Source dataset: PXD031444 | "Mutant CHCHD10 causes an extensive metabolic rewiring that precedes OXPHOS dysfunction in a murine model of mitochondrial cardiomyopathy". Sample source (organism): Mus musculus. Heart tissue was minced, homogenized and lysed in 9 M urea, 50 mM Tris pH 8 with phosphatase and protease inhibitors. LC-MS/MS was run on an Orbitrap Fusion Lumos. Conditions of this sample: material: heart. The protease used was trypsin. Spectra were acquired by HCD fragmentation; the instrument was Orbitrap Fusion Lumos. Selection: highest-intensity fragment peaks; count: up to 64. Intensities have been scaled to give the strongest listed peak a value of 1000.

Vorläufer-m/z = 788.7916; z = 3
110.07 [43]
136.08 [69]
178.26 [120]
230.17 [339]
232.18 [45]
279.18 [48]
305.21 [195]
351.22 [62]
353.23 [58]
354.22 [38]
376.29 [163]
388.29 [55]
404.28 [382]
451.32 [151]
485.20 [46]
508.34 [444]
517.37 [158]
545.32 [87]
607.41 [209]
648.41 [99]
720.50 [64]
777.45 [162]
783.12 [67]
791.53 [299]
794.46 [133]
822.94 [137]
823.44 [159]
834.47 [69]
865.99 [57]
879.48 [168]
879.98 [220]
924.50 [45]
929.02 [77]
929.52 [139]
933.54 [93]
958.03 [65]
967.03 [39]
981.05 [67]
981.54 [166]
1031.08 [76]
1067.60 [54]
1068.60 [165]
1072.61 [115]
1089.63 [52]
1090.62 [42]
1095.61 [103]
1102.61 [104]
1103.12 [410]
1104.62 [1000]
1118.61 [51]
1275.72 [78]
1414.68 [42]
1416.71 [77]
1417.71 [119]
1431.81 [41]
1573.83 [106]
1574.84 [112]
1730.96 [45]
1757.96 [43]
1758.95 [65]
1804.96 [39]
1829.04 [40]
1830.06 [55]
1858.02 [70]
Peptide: [+304.2071]-VLMEGVRPSNADALVGK[+304.2071]
P(correct): 99%
Error: +1.6 ppm | Matched intensity: 53% | Bonds covered: 12 of 16 | Taxon: Mus musculus | Order not shown by the fragments: P8-D12
Ions assigned: 305.21 = tag ion | 376.29 = a1 | 404.28 = b1 | 451.32 = y1 | 485.20 = int PSNAD | 508.34 = y2 | 517.37 = b2 | 545.32 = b7(2+) | 607.41 = y3 | 648.41 = b3 | 720.50 = y4 | 777.45 = b4 | 783.12 = p-NH3(3+) | 791.53 = y5 | 794.46 = y13(2+) | 822.94 = b13(2+) | 823.44 = b13(2+) 13C | 834.47 = b5 | 879.48 = b14(2+) | 879.98 = b14(2+) 13C | 924.50 = y15(2+) | 929.02 = b15(2+) | 929.52 = b15(2+) 13C | 933.54 = b6 | 981.05 = y16(2+) | 1072.61 = b7-NH3 | 1275.72 = y10 | 1573.83 = b12 | 1574.84 = b12 13C | 1757.96 = b14 | 1758.95 = b14 13C